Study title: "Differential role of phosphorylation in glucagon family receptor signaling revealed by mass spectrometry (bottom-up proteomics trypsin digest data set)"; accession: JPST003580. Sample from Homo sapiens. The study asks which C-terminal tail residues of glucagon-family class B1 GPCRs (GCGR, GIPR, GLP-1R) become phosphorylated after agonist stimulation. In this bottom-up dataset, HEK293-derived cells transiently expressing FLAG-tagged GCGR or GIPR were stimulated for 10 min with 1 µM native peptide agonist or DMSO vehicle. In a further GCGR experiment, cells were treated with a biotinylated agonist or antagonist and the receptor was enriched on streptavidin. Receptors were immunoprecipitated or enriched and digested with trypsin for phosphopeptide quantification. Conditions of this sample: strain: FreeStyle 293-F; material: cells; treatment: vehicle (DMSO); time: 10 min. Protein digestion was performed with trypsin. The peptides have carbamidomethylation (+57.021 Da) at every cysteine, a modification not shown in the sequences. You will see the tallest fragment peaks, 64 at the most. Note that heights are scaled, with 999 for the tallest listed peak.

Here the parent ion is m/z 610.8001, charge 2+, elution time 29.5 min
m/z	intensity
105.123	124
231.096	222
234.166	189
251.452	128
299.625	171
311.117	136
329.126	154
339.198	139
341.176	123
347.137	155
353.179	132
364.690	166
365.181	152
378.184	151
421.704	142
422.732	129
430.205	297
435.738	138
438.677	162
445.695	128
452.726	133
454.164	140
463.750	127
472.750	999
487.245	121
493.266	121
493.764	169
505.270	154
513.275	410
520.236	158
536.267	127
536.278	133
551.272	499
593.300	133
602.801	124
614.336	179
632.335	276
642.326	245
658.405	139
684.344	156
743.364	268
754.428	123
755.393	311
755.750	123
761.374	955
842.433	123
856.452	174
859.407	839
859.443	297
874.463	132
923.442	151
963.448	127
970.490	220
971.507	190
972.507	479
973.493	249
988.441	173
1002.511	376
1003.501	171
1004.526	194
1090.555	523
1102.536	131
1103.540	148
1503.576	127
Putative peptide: MSQLERNIET (99%)
Chemical formula: C49H85N15O19S | Share of listed intensity explained: 39% | Cleavages seen: 7 of 9 | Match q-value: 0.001 | Species: Homo sapiens | Specificity: one end was not made by the enzyme | Order not shown by the fragments: M1-S2, R6-N7
Peak annotations:
231.096  y2-18
329.126  b3-18
347.137  b3
430.205  b7^2+
513.275  internal LERN
536.278  y9-18^2+
551.272  b9^2+
614.336  y5-18
632.335  y5
743.364  y6-18
761.374  y6
856.452  y7-18
859.407  b7
874.463  y7
972.507  b8
1002.511  y8